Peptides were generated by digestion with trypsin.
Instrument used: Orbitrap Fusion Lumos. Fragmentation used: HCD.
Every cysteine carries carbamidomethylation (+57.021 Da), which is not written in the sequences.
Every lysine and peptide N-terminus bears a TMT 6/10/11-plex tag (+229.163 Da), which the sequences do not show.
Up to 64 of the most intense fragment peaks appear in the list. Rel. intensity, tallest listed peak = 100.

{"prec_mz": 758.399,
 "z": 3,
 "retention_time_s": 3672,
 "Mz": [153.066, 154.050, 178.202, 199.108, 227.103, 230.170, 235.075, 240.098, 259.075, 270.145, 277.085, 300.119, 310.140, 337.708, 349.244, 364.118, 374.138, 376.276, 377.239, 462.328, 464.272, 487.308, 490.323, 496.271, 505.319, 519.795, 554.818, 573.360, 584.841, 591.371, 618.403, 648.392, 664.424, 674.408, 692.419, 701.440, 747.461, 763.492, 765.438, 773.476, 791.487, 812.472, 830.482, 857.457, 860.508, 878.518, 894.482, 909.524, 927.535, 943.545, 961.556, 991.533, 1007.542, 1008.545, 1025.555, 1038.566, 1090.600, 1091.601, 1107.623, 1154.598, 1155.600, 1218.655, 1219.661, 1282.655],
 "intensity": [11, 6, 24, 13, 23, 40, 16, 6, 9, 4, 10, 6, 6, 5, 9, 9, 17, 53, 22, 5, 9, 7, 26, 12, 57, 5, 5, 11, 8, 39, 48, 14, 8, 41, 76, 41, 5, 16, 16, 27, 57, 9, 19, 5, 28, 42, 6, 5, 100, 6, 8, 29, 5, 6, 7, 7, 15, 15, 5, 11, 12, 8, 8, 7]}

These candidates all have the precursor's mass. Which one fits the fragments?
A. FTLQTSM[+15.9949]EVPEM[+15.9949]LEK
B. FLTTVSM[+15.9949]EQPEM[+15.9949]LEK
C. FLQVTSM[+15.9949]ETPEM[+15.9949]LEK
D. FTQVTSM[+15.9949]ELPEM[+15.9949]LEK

The answer is B.

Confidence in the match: 99%
Annotated peaks: y1 +K 376.276 | y2 +E 505.319 | y3 +L 618.403 | y4 +M[+15.9949] 765.438 | y5 +E 894.482 | y6 +P 991.533 | y6 2+ 496.271 | b1 +F 377.239 | b2 +L 490.323 | b3 +T 591.371 | b4 +T 692.419 | b5 +V 791.487 | b6 +S 878.518 | b7 +M[+15.9949] 1025.555 | b8 +E 1154.598 | b9 +Q 1282.655 | y2-H2O 487.308 | y4-CH4SO 701.440 | y5-CH4SO 830.482 | y6-CH4SO 927.535 | y6-CH4SO 2+ 464.272 | b3-H2O 573.360 | b4-H2O 674.408 | b5-H2O 773.476 | b6-H2O 860.508 | b7-CH4SO 961.556 | b7-H2O 1007.542 | b8-CH4SO 1090.600 | b9-CH4SO 1218.655 | a1 349.244 | a2 462.328 | a4 664.424 | a5 763.492 | int PE-CO 199.108 | int PE 227.103 | int SM[+15.9949] 235.075 | int M[+15.9949]E-H2O 259.075 | int M[+15.9949]E 277.085 | int SM[+15.9949]E 364.118 | int PEM[+15.9949] 374.138 | cleaved tag 230.170 | b7-H2O isotope 1008.545 | b8-CH4SO isotope 1091.601 | b8 isotope 1155.600 | b9-CH4SO isotope 1219.661